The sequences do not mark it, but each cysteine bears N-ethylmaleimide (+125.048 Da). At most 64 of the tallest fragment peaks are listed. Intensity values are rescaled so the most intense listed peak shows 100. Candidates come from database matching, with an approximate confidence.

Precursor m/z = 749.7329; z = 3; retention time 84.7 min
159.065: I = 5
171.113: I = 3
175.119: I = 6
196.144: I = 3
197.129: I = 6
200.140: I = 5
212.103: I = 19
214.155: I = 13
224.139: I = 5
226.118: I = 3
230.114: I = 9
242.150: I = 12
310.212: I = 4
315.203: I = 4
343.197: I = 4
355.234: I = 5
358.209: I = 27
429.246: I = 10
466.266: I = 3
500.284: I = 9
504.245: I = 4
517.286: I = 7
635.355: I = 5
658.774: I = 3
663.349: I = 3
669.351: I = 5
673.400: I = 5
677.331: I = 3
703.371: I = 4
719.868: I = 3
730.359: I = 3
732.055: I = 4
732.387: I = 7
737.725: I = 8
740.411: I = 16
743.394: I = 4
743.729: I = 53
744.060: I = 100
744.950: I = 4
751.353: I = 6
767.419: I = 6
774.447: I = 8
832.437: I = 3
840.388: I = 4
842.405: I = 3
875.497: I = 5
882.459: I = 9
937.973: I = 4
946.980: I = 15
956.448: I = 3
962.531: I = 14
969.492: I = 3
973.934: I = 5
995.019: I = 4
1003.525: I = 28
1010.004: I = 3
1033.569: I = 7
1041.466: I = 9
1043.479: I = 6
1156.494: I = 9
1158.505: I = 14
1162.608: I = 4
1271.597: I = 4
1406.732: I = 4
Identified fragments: 175.12 [y1]; 200.14 [y3-NH3 2+]; 212.10 [internal TQ-H2O]; 214.16 [a2]; 224.14 [b2-H2O]; 230.11 [internal TQ]; 242.15 [b2]; 355.23 [b3]; 429.25 [y7-H2O 2+]; 466.27 [b4-H2O]; 517.29 [y9 2+]; 669.35 [y18 3+]; 673.40 [y5]; 703.37 [y13 2+]; 743.73 [prec-H2O 3+]; 744.06 [prec-NH3 3+]; 767.42 [y14 2+]; 774.45 [y6]; 875.50 [y7]; 882.46 [y16 2+]; 937.97 [y17-H2O 2+]; 946.98 [y17 2+]; 962.53 [y8]; 969.49 [b9-NH3]; 995.02 [y18-NH3 2+]; 1003.53 [y18 2+]; 1033.57 [y9]; 1162.61 [y10]
Best match: QLIETEKGSVEASTTQEKLR
Est. probability: 99%
Precursor mass error: +0.7 ppm
Bond coverage: 12 of 19

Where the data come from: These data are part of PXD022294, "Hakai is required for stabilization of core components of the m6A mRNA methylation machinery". The sample was sourced from Drosophila melanogaster. Recorded for this sample: strain: S2R+; material: cells; genotype: control knockdown (lacZ dsRNA). The protein sample was treated with trypsin for digestion. Tandem mass spectra were obtained on Q Exactive Plus by means of HCD fragmentation.